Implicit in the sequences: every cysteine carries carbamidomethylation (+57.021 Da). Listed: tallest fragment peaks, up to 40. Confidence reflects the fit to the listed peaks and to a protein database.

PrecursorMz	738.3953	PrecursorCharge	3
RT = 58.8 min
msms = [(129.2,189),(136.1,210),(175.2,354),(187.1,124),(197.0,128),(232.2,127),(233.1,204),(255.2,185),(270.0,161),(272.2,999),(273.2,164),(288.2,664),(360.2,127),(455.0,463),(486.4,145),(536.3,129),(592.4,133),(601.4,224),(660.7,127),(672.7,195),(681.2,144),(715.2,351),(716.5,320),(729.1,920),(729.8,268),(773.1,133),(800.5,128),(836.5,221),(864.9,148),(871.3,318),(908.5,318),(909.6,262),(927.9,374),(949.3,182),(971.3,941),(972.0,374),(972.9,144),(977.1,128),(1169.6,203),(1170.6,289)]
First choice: YPVLTYVGPHDDKQVAAALR, 0.90
Molecular formula: C101H157N27O29
Precursor mass error: +0.0 ppm
Bonds covered: 8 of 19
Source protein: Transcription-repair-coupling factor (mfd, A0R3C5)
Protein positions: 826-845
Observed mass: 2212.164 Da
Peak annotations:
| m/z | ion |
|---|---|
| 136.1 | immonium Y |
| 175.2 | y1 |
| 233.1 | a2 |
| 288.2 | y2 |
| 360.2 | b3 |
| 486.4 | y9^2 |
| 660.7 | y12^2 |
| 836.5 | b7 |
| 871.3 | y16^2 |
| 927.9 | y17^2 or b17^2 |
| 977.1 | y18^2 |

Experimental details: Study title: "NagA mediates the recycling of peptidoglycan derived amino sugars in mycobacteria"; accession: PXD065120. The analysed material came from Mycolicibacterium smegmatis. Sample conditions: material: whole cells; medium: Middlebrook 7H9; time: mid-exponential phase (OD600 0.8); genotype: nagA deletion mutant. Digested with trypsin. Mass spectrometer: Orbitrap Fusion. Fragment masses are of low resolution, good to about 0.5 m/z.